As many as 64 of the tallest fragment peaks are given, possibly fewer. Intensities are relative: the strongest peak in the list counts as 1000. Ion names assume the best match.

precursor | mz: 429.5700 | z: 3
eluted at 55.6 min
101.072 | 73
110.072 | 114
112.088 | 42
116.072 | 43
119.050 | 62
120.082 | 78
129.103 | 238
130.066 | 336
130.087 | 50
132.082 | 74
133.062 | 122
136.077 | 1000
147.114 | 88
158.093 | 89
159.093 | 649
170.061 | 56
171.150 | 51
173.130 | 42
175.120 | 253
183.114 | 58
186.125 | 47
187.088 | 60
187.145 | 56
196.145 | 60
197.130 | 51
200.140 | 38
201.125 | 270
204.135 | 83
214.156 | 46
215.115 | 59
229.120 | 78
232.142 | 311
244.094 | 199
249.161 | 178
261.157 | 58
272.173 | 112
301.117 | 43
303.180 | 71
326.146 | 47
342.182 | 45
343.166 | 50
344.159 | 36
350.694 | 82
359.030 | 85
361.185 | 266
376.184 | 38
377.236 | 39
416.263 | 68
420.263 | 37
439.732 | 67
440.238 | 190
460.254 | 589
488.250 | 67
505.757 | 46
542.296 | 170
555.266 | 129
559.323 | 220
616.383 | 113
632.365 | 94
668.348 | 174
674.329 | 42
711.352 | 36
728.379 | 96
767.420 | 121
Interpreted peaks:
  175.120 y1 +R
  232.142 y2 +G
  361.185 y3 +E
  460.254 y4 +V
  559.323 y5 +V
  542.296 b5
  728.379 b6 +W
  158.093 y1-NH3
  215.115 y2-NH3
  344.159 y3-NH3
  711.352 b6-NH3
  301.117 internal AND
  112.088 immonium R-NH3
  159.093 immonium W
Suggested sequence: KLANDWVVEGR
Reliability: 98%
Elemental formula: C57H91N17O17
Calculated monoisotopic mass: 1285.6779 Da
Error: +8.0 ppm
Share of listed intensity explained: 35%
Bond coverage: 6 of 10
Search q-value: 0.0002
Protein's organism: Candida albicans
Precursor neutral mass: 1285.688 Da
Order not shown by the fragments: K1-D5

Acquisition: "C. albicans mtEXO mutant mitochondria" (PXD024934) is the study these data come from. The biological source of the sample is Candida albicans. Recorded for this sample: material: isolated mitochondria; extract: FASP trypsin digest. Protease for the digest: trypsin. Fragmentation: HCD; instrument: LTQ Orbitrap Elite.